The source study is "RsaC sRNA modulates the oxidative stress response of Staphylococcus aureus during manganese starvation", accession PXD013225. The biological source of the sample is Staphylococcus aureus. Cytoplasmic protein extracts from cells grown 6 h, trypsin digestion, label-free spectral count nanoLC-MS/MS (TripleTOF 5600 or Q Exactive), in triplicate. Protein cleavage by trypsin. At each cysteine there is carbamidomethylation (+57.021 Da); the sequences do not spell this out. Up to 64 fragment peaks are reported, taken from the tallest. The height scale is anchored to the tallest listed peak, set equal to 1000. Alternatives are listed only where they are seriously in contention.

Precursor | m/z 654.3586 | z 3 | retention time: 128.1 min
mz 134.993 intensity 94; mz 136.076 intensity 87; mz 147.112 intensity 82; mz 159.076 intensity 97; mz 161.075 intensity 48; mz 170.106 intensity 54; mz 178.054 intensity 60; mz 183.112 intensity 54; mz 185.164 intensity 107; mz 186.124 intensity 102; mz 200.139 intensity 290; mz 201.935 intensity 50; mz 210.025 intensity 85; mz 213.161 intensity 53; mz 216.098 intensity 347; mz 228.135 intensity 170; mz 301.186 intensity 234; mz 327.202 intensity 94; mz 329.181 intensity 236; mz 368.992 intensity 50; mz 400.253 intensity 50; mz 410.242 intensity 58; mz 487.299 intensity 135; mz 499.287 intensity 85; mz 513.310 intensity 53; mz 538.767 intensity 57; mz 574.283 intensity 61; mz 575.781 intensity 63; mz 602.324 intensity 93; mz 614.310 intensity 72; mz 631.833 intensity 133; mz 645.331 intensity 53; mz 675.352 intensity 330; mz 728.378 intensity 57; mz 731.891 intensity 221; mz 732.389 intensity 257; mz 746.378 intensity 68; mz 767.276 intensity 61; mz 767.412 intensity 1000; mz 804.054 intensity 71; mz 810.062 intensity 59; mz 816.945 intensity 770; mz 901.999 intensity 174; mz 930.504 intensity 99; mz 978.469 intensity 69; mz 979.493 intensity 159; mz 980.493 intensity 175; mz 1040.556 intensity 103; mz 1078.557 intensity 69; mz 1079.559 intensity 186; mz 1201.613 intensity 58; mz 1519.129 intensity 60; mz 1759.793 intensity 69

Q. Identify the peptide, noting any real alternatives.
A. TGGLVAISGGRDFKDVVNR 99%

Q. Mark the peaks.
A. y4 = 487.30 | y5 = 602.32 | y11^2 = 631.83 | y12^2 = 675.35 | y13^2 = 731.89 | y14^2 = 767.41 | y15^2 = 816.95 | y17^2 = 902.00 | y18^2 = 930.50 | b2 = 159.08 | b3 = 216.10 | b4 = 329.18 | b6 = 499.29 | b5-H2O = 410.24 | a4 = 301.19 | internal LV-CO = 185.16 | internal LV = 213.16 | internal GGL = 228.14 | internal GGLV = 327.20 | y13^2 isotope = 732.39

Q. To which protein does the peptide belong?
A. Penicillin binding protein 2 (pbp2, A0A6F8Z5L1), residues 386 to 404; it is shared, with other genes numbering 13.

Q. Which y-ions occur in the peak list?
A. y4, y5, y11, y12, y13, y14, y15, y17 and y18.

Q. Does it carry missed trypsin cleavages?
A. Yes; the enzyme missed 2, after R11 and K14.

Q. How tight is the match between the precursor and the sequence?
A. The computed m/z is 654.3570; the error is therefore +2.5 ppm.